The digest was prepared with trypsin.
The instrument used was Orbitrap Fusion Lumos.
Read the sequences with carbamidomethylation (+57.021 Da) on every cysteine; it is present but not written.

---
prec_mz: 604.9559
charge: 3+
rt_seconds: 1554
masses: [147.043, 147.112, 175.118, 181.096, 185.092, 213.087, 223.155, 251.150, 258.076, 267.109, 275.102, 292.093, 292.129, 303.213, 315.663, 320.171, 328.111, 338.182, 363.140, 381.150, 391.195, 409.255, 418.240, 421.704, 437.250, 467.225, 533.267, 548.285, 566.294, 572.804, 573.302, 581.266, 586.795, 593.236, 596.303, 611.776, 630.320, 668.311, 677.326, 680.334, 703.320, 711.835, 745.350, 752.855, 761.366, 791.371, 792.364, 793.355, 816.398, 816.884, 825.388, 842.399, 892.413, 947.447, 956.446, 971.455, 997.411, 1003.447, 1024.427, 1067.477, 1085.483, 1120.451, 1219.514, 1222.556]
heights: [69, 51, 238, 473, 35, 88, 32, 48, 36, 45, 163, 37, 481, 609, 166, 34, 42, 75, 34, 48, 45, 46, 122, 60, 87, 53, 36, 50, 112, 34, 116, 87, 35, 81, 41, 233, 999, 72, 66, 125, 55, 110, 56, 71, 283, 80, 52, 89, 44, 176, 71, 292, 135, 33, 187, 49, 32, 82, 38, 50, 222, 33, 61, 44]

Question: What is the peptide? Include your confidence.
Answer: YQVSIHENPDPDDKR, very high

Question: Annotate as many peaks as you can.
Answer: y(5) 630.32; y(2) 303.21; b(2) 292.13; y(7) 842.40; y(13)++ 761.37; y(1) 175.12; y(10)++ 611.78; y(9) 1085.48; y(8) 956.45; y(14)-NH3++ 816.88; y(5)++ 315.66; b(2)-NH3 275.10; y(3) 418.24; b(5)-H2O 573.30; y(12)++ 711.84; internal PD 213.09; internal VSIH 437.25; internal SIH 338.18; y(11)++ 668.31; y(13)-NH3++ 752.86; y(14)++ 825.39; y(7)++ 421.70; y(6) 745.35; y(12)-NH3++ 703.32; internal SIHE 467.23; y(9)-H2O 1067.48; b(8) 971.46; internal HEN 381.15; internal IH 251.15; internal HE 267.11; b(3) 391.20; y(14)-H2O++ 816.40; internal DPD 328.11; y(4) 533.27; internal PD-CO 185.09; internal HEN-H2O 363.14; internal SIH-H2O 320.17; internal IH-CO 223.16

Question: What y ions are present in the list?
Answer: y1, y2, y3, y4, y5, y6, y7, y8, y9, y10, y11, y12, y13 and y14.